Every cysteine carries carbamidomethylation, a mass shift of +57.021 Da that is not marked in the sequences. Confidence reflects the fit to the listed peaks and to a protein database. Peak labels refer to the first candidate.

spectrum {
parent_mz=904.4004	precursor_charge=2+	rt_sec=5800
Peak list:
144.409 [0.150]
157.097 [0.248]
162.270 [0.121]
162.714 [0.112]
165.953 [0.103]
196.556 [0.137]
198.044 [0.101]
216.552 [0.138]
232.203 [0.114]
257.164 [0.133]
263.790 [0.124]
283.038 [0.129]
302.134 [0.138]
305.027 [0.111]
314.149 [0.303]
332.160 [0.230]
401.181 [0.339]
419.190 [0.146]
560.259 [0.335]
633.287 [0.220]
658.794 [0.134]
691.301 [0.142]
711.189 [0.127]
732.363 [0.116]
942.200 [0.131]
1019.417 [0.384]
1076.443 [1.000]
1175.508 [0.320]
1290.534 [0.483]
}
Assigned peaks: a2+ (157.097) | internal SVD (302.134) | b3-H2O+ (314.149) | b3+ (332.160) | b4-H2O+ (401.181) | b4+ (419.190) | y5+ (560.259) | b6+ (633.287) | y6+ (691.301) | b7+ (732.363) | y9+ (1019.417) | y10+ (1076.443) | y11+ (1175.508) | y12+ (1290.534)
Possible identities: {"SPFSVDVGPACMPGACR": "very high, 99%"}
Modifications: only the fixed ones | Chemical formula: C75H118N22O24S3 | Calculated mass: 1806.7851 Da | Share of listed intensity explained: 70% | Source protein: Filamin B (FLNB, A0A671XU40) | Taxon: Sparus aurata | Residues the ladder does not order: S1-F3, P9-C11, P13-R17

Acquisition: In terms of species, the sample is from Sparus aurata. Sample details: material: liver; trial: net handling; time: 45 days. Digest: trypsin. Run on Q Exactive.